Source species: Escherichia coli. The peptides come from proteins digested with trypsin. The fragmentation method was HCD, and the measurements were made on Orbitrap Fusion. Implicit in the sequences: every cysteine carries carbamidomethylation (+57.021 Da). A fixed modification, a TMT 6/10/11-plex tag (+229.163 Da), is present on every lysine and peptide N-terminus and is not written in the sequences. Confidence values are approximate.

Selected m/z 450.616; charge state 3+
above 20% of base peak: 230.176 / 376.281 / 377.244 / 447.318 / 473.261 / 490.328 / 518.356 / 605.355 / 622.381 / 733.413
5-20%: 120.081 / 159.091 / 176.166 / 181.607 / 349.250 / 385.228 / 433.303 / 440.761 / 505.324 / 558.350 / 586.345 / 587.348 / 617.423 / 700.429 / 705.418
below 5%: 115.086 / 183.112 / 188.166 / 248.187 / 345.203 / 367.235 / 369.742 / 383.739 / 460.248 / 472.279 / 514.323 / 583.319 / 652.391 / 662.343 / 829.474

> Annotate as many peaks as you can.
| m/z | ion |
|---|---|
| 376.28 | y(1) |
| 447.32 | y(2) |
| 518.36 | y(3) |
| 617.42 | y(4) |
| 377.24 | b(1) |
| 490.33 | b(2) |
| 605.36 | b(3) |
| 733.41 | b(4) |
| 587.35 | b(3)-H2O |
| 349.25 | a(1) |
| 705.42 | a(4) |
| 120.08 | imm(F) |

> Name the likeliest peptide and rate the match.
FLDQVAAK
Assignment confidence: very high

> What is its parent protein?
Lysine--tRNA ligase (lysS, Q8XD57), residues 440 to 447.

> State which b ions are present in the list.
b1, b2, b3 and b4.

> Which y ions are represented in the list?
y1, y2, y3 and y4.